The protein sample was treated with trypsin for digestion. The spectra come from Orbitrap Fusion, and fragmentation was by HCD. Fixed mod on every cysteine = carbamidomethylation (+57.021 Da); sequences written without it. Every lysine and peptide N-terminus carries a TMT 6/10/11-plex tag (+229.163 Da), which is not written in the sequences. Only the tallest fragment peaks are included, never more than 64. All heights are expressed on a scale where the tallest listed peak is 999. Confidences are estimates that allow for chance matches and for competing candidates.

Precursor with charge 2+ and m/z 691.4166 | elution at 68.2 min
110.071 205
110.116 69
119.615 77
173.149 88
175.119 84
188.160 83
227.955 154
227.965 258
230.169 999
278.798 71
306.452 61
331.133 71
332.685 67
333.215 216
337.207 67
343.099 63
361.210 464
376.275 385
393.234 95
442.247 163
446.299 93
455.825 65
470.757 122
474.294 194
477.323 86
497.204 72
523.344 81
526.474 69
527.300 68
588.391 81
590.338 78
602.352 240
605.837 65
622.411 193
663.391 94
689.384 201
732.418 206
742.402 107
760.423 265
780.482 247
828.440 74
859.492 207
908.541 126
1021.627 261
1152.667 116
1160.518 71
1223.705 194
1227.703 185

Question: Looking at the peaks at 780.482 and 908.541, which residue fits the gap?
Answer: Peak-to-peak difference 128.059; matches glutamine (Q), residue mass 128.059.

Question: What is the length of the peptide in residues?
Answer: 8 residues.

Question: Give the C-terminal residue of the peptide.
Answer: It is lysine (K).

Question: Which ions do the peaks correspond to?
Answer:
* 230.17 = intact tag
* 361.21 = b1
* 376.28 = y1
* 760.42 = b5
* 1021.63 = y7
* 780.48 = y5
* 602.35 = b3
* 333.22 = a1
* 859.49 = b6
* 689.38 = b4
* 474.29 = b2
* 622.41 = y3
* 908.54 = y6
* 446.30 = a2
* 523.34 = y2

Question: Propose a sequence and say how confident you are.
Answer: MIQSAVFK
How sure: almost certain

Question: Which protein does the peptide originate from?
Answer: Signal recognition particle 54 kDa protein (Srp54k, Q8T3P8), residues 74 to 81.

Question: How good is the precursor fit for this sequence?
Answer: The calculated m/z equals 691.4175; accordingly, the error equals -1.3 ppm.

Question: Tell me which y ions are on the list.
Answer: y1, y2, y3, y5, y6 and y7.